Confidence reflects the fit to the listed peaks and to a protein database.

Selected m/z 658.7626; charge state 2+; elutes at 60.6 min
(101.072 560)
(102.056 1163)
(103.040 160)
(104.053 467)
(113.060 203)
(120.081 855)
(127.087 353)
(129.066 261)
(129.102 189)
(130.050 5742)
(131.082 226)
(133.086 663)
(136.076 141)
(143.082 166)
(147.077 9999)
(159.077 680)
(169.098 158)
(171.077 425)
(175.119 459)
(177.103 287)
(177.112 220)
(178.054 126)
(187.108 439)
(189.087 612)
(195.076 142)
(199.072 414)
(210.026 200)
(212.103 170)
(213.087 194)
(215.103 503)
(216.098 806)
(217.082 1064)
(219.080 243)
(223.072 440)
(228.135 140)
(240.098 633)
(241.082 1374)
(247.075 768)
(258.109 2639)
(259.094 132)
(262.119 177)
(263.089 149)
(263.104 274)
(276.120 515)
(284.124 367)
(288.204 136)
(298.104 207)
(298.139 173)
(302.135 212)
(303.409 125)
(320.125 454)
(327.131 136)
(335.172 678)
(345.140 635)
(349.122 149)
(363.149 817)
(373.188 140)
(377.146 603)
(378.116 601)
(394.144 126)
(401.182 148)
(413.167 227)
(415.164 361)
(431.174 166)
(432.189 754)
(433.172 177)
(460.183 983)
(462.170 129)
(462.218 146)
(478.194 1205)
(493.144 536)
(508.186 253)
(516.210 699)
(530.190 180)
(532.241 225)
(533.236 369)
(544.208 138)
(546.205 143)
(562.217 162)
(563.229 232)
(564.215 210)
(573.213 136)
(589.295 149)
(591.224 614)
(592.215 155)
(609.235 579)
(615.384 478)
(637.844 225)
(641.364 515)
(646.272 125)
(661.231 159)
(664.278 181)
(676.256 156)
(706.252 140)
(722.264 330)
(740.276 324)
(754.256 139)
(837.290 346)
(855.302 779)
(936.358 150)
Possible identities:
- TGGFDMMDVSEQ	99%
PTMs: none; Theoretical neutral mass: 1315.5061 Da; Intensity explained: 72%; Backbone bonds with an ion: 9 of 11; Protein match: Lcl C-terminal domain-containing protein (NITINOP_0132, A0A0S4KRZ4); Residues: 178-189; Taxon: Candidatus Nitrospira; Order not shown by the fragments: T1-G2, F4-D5
Peak identities: imm Q 101.072, imm E 102.056, imm M 104.053, imm F 120.081, y1-H2O 129.066, y1-NH3 130.050, a2 131.082, y1 147.077, b2 159.077, int VS-H2O 169.098, int VS 187.108, int SE-CO 189.087, int SE-H2O 199.072, int DV 215.103, b3 216.098, int SE 217.082, int DM-CO 219.080, int DM 247.075, y2-H2O 258.109, y2-NH3 259.094, int GGF 262.119, int MM 263.089, int FD 263.104, y2 276.120, int DVS-H2O 284.124, int DVS 302.135, int GFD 320.125, y3-H2O 345.140, y3 363.149, int GGFD 377.146, int DMM 378.116, int FDM 394.144, int DVSE 431.174, int MDVS 433.172, b5-H2O 460.183, y4 462.218, b5 478.194, int DMMD 493.144, b6-H2O 591.224, b6 609.235, b7-H2O 722.264, b7 740.276, b8-H2O 837.290, b8 855.302, b9-H2O 936.358

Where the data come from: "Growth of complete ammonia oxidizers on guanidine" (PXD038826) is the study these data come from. Taxon: Candidatus Nitrospira inopinata. For digestion, trypsin was used. Precursors were fragmented using HCD; instrument: Q Exactive HF.